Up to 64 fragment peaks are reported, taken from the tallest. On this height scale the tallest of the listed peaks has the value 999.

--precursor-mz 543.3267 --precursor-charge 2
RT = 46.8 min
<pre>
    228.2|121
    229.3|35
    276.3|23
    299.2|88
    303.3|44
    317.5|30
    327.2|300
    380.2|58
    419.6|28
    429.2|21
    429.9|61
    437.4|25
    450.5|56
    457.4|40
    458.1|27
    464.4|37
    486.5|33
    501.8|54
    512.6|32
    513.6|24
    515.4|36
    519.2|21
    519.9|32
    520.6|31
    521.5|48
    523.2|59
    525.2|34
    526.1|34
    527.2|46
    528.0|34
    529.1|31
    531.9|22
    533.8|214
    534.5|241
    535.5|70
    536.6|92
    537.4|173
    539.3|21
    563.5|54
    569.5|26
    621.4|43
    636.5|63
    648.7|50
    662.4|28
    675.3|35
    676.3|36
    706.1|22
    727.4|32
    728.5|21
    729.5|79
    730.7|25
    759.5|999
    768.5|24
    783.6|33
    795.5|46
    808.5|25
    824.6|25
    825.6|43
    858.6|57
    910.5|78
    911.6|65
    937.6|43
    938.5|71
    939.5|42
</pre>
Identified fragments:
303.3,y2 +QR
563.5,y4 +LF
662.4,y5 +V
759.5,y6 +P
858.6,y7 +V
228.2,b3 +GGI
327.2,b4 +V
636.5,b7 +PVL
783.6,b8 +F
299.2,a4
534.5,p-18^2
Candidates:
1. GGIVPVLFQR | 99%
Formula: C51H84N14O12
Error: -0.4 ppm
Bond coverage: 6 of 9
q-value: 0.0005
Order taken from the database: G1-I3, Q9-R10

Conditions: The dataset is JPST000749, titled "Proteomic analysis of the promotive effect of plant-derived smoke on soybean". Proteins were digested with trypsin. MS used: LTQ Orbitrap. Expect fragment mass errors of up to 0.5 m/z.